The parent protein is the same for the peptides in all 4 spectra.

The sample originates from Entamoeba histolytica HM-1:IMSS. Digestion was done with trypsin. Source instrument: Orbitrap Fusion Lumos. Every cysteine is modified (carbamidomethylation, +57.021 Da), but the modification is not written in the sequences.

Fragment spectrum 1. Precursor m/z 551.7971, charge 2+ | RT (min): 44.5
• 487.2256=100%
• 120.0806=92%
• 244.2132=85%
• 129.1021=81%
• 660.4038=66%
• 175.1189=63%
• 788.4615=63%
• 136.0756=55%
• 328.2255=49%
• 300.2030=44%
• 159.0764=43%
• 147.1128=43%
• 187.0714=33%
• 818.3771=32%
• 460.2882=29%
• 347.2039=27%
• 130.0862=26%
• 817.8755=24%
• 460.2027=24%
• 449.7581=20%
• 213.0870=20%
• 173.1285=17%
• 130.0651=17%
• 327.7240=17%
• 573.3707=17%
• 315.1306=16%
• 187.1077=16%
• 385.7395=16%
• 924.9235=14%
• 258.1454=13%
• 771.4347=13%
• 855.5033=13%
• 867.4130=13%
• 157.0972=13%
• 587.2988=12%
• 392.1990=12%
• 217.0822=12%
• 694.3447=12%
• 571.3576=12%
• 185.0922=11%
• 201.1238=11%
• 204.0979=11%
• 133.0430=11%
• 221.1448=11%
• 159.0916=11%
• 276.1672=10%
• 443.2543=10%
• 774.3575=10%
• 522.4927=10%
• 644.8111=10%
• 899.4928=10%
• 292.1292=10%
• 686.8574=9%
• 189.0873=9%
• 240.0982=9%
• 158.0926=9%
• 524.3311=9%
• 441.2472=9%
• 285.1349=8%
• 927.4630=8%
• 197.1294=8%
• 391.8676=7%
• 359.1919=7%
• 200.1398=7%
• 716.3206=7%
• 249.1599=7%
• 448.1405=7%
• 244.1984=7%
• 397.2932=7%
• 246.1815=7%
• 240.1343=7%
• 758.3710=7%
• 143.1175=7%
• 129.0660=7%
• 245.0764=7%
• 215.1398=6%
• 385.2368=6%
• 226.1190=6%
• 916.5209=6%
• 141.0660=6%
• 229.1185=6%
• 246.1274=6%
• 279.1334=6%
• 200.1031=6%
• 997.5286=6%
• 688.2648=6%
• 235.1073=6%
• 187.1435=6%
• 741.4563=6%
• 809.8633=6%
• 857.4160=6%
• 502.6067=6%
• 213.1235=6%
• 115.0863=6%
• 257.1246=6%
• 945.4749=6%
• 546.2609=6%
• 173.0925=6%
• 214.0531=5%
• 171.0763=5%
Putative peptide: DAQQSLLATR (99%)
Annotation: {"y1-NH3+": 158.0926, "a2+": 159.0764, "y1+": 175.1189, "b2+": 187.0714, "y2+": 276.1672, "b3+": 315.1306, "y3+": 347.2039, "y8-H2O++": 449.7581, "y4+": 460.2882, "y5+": 573.3707, "y6+": 660.4038, "y7-NH3+": 771.4347, "y7+": 788.4615, "y8-NH3+": 899.4928, "y8+": 916.5209}

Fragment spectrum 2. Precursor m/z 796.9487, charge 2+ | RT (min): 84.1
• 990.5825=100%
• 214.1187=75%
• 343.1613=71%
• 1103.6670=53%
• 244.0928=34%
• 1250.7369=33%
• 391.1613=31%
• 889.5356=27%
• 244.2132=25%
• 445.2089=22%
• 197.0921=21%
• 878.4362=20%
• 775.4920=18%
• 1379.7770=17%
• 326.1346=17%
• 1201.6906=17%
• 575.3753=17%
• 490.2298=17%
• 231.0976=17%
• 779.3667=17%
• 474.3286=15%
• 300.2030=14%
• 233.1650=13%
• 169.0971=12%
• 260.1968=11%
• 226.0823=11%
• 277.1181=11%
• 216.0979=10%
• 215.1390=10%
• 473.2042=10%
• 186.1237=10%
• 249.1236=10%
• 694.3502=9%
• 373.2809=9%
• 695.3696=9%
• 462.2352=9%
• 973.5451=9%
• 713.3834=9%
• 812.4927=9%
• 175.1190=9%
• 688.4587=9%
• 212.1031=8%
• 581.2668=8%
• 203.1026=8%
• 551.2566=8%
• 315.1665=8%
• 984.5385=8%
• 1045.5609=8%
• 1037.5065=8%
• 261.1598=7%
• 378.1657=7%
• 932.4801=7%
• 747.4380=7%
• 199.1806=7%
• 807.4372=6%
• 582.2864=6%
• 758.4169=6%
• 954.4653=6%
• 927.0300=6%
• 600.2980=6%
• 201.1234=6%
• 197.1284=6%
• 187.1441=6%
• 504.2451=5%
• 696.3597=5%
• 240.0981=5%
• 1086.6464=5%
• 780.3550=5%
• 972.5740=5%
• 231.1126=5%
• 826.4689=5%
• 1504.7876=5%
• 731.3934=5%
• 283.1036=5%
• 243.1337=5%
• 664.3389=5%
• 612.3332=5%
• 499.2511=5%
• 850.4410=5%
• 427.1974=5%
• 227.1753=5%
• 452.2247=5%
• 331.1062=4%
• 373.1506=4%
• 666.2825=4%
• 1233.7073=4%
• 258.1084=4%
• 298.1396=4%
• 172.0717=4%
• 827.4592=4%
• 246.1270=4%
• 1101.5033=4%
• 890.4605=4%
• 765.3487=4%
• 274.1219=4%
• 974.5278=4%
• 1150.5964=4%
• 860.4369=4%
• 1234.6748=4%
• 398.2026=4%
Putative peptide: VNEFITNSLTTLLK (99%)
Annotation: {"a2+": 186.1237, "int(IT-CO)": 187.1441, "b2-NH3+": 197.0921, "int(IT-H2O)": 197.1284, "int(LL-CO)": 199.1806, "int(SL)": 201.1234, "int(TT)": 203.1026, "b2+": 214.1187, "int(IT)": 215.1390, "int(TN)": 216.0979, "int(NE-H2O)": 226.0823, "int(LL)": 227.1753, "int(FI-CO)": 233.1650, "int(NE)": 244.0928, "int(EF-CO)": 249.1236, "y2+": 260.1968, "int(FI)": 261.1598, "int(EF)": 277.1181, "a3+": 315.1665, "b3-NH3+": 326.1346, "b3+": 343.1613, "int(NEF-H2O)": 373.1506, "y3+": 373.2809, "int(NEF)": 391.1613, "a4+": 462.2352, "b4-NH3+": 473.2042, "y4+": 474.3286, "b4+": 490.2298, "int(NEFI)": 504.2451, "y5+": 575.3753, "y6+": 688.4587, "y7+": 775.4920, "y8+": 889.5356, "y9-H2O+": 972.5740, "y9+": 990.5825, "y10-NH3+": 1086.6464, "y10+": 1103.6670, "y11-NH3+": 1233.7073, "y11+": 1250.7369, "y12+": 1379.7770}
Probable co-eluting peptide: TEFLM[Oxidation]M[Oxidation]LLENYR [z=2] - y1+ 175.1190, b2+ 231.0976, b3+ 378.1657, y3+ 452.2247, y4+ 581.2668, y5+ 694.3502, y6+ 807.4372, y7+ 954.4653, y8+ 1101.5033

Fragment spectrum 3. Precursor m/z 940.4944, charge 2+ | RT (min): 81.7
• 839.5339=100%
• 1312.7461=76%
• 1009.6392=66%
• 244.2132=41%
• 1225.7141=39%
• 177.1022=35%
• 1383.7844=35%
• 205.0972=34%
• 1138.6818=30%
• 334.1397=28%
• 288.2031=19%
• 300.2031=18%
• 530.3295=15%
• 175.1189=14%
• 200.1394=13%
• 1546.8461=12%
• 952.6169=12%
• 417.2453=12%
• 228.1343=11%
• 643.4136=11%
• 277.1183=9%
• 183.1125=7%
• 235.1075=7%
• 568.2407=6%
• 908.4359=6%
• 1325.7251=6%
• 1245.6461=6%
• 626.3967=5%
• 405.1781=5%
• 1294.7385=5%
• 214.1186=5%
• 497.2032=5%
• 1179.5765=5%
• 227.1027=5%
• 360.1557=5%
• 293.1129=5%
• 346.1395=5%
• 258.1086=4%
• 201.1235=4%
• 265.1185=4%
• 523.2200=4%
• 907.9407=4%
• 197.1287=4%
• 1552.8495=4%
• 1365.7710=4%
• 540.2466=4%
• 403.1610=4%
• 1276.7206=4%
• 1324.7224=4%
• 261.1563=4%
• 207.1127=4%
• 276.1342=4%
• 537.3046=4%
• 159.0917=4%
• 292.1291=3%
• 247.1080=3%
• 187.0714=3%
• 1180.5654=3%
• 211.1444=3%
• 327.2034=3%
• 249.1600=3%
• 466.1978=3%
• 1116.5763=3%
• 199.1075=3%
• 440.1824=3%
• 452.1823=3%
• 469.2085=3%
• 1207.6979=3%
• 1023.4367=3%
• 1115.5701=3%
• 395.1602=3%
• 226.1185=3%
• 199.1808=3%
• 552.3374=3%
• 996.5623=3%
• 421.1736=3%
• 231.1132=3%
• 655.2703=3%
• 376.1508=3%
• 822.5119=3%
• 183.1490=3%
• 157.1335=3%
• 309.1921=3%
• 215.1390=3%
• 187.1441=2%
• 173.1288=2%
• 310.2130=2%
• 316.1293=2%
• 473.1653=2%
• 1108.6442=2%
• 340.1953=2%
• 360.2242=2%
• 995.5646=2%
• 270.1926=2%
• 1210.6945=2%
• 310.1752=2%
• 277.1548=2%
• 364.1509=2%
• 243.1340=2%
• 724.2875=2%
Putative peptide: GFEYASSEGLPVIIEIR (99%)
Annotation: {"y1+": 175.1189, "a2+": 177.1022, "int(LP-CO)": 183.1490, "int(EG)": 187.0714, "int(PV)": 197.1287, "b2+": 205.0972, "int(YA-CO)": 207.1127, "int(LP)": 211.1444, "int(IE-CO)": 215.1390, "int(YA)": 235.1075, "int(IE)": 243.1340, "int(EY-CO)": 265.1185, "y2-H2O+": 270.1926, "int(FE)": 277.1183, "y2+": 288.2031, "int(EY)": 293.1129, "int(LPV)": 310.2130, "b3-H2O+": 316.1293, "b3+": 334.1397, "int(EYA-H2O)": 346.1395, "int(EYA)": 364.1509, "y3+": 417.2453, "int(FEY)": 440.1824, "a4+": 469.2085, "b4+": 497.2032, "y4+": 530.3295, "a5+": 540.2466, "int(PVIIE)": 552.3374, "b5+": 568.2407, "y5+": 643.4136, "b6+": 655.2703, "b7-H2O+": 724.2875, "y7-NH3+": 822.5119, "y7+": 839.5339, "y8+": 952.6169, "y9+": 1009.6392, "b10-H2O+": 1023.4367, "y10+": 1138.6818, "y11-H2O+": 1207.6979, "y11+": 1225.7141, "y12-H2O+": 1294.7385, "y12+": 1312.7461, "y13-H2O+": 1365.7710, "y13+": 1383.7844, "y14+": 1546.8461}

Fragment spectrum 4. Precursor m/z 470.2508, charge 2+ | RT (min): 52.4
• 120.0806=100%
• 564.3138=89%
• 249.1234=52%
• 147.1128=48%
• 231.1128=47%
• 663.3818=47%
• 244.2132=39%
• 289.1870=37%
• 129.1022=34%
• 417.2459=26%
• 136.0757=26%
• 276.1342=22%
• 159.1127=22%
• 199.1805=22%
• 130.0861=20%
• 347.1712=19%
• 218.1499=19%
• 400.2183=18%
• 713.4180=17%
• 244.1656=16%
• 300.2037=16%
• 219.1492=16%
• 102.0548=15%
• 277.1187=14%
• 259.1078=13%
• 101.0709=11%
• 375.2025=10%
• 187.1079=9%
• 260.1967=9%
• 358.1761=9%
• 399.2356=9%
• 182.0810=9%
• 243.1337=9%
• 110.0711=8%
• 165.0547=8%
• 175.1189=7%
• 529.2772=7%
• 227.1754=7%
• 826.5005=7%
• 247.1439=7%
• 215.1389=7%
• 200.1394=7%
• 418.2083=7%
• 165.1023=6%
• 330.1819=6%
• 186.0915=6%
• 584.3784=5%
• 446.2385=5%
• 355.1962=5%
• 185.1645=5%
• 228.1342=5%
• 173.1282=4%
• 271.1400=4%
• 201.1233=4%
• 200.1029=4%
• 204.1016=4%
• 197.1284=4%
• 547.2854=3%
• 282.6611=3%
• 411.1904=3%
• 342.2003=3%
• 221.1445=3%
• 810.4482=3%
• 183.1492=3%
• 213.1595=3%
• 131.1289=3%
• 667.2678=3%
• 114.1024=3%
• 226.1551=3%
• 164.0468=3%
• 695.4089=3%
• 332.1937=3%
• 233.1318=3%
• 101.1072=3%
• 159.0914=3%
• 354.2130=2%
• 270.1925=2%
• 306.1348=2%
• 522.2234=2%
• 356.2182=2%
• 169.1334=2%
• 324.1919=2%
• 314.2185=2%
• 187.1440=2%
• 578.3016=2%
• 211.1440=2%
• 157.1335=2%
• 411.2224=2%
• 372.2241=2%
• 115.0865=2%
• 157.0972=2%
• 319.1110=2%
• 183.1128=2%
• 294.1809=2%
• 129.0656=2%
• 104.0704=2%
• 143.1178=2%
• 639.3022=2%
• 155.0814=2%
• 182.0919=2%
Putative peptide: EFVFQAAK (99%)
Annotation: {"Imm-Q": 101.0709, "Imm-K": 101.1072, "a1+": 102.0548, "Imm-F": 120.0806, "y1-H2O+": 129.1022, "y1-NH3+": 130.0861, "y1+": 147.1128, "int(QA)": 200.1029, "y2-H2O+": 200.1394, "y2-NH3+": 201.1233, "y2+": 218.1499, "int(FV-CO)": 219.1492, "int(FV)": 247.1439, "a2+": 249.1234, "b2-H2O+": 259.1078, "int(QAA)": 271.1400, "int(FQ)": 276.1342, "b2+": 277.1187, "y5++": 282.6611, "y3+": 289.1870, "y6++": 332.1937, "int(FQA)": 347.1712, "b3-H2O+": 358.1761, "int(VFQ)": 375.2025, "y4-H2O+": 399.2356, "y4-NH3+": 400.2183, "y4+": 417.2459, "int(FQAA)": 418.2083, "int(VFQA)": 446.2385, "y5-NH3+": 547.2854, "y5+": 564.3138, "y6+": 663.3818, "y7+": 810.4482}

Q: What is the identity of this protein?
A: acetyl-CoA carboxytransferase (EHI_082530, C4M6A4).

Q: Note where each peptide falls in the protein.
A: GFEYASSEGLPVIIEIR (80-96), VNEFITNSLTTLLK (479-492), DAQQSLLATR (634-643), EFVFQAAK (723-730).

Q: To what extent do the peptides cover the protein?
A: In residues: 49 of 1244, or 4%.